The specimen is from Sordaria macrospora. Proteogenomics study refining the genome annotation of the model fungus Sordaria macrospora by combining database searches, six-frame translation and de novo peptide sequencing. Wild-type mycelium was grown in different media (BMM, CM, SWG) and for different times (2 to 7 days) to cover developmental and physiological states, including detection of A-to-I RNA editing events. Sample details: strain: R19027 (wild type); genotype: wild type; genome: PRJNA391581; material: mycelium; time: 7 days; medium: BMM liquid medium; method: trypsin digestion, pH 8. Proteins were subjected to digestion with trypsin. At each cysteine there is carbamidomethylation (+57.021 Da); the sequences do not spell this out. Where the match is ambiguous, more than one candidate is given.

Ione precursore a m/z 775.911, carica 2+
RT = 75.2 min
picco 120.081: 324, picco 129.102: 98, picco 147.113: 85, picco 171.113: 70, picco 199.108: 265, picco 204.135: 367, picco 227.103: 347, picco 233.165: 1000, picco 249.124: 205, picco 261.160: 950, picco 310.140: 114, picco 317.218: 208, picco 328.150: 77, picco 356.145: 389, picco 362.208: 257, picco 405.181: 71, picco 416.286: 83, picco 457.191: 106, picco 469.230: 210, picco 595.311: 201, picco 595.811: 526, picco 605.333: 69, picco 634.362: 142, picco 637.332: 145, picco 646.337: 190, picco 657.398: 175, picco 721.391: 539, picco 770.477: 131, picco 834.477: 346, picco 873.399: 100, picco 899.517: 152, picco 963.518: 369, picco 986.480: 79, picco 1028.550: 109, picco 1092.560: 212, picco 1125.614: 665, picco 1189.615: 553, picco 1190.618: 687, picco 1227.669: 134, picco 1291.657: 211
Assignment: IFTPEEISAM[Oxidation]VLGK, probability 0.99
Elemental formula: C70H115N15O22S
Bond coverage: 11 of 13
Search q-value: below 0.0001
Source protein: Endoplasmic reticulum chaperone BiP (SMACR_06157, A0A8S8ZYZ2)
Order taken from the database: I1-F2, A9-M10
Fragment matches:
147.113 → y1
204.135 → y2
317.218 → y3
416.286 → y4
634.362 → y6
721.391 → y7
834.477 → y8
963.518 → y9
1092.560 → y10
1189.615 → y11
595.311 → y11^2+
261.160 → b2
362.208 → b3
129.102 → y1-H2O
657.398 → y7-CH4SO
770.477 → y8-CH4SO
899.517 → y9-CH4SO
1125.614 → y11-CH4SO
233.165 → a2
171.113 → internal LG
199.108 → internal TP
227.103 → internal PE
249.124 → internal FT
310.140 → internal TPE-H2O
328.150 → internal TPE
356.145 → internal PEE
405.181 → internal SAM[Oxidation]V
457.191 → internal TPEE
469.230 → internal PEEI
120.081 → F immonium
1190.618 → y11 isotope